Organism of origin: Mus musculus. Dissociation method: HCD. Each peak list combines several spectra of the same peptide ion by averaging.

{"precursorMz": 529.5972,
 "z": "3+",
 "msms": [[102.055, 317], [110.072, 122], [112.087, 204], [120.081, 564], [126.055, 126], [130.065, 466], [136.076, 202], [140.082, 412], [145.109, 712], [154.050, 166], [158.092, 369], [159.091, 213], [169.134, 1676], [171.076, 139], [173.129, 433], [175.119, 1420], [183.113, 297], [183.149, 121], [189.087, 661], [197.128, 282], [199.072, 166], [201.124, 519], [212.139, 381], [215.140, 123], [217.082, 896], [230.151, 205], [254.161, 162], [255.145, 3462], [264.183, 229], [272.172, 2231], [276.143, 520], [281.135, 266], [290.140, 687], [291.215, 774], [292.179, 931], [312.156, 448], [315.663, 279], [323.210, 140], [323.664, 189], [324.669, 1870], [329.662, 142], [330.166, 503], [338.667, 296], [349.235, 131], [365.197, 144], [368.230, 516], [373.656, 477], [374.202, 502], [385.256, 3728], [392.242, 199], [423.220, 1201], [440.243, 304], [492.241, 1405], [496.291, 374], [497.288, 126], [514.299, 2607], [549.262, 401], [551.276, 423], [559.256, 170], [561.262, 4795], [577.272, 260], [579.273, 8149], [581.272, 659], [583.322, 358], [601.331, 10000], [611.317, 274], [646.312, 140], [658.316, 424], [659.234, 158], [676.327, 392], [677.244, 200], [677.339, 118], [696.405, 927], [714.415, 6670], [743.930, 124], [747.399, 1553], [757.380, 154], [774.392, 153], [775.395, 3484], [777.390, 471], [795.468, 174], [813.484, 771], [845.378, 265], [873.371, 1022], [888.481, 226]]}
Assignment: (itraq4)-FMS(ph)SPVLSELPR 0.70; or (itraq4)-FMSS(ph)PVLSELPR 0.25
Too few site-determining ions to place the modification firmly.
Protein: Proline-rich protein 5-like (Prr5l, A2AVJ5)
Fragment annotation, assuming the first:
601.331  y5
579.273  b4-H3PO4
714.415  y6
385.256  y3
775.395  b6-H3PO4
255.145  y2-NH3
514.299  y4
272.172  y2
169.134  int(PV-CO)
175.119  y1
492.241  b3-H3PO4
423.220  b2
873.371  b6
292.179  b1
696.405  y6-H2O
217.082  int(SE)
813.484  y7
145.109  whole tag
189.087  int(SE-CO)
120.081  Imm-F
201.124  int(LS)
368.230  y3-NH3
330.166  int(LSE)
312.156  int(LSE-H2O)
173.129  int(LS-CO)
676.327  b5-H3PO4
496.291  y4-H2O
158.092  y1-NH3
583.322  y5-H2O
102.055  Imm-E
183.113  int(LS-H2O)
197.128  int(PV)
845.378  a6
264.183  a1
888.481  b7-H3PO4
112.087  Imm-R-NH3
677.244  b4
795.468  y7-H2O
199.072  int(SE-H2O)
254.161  y2-H2O
659.234  b4-H2O
497.288  y4-H2O+i
677.339  b5-H3PO4+i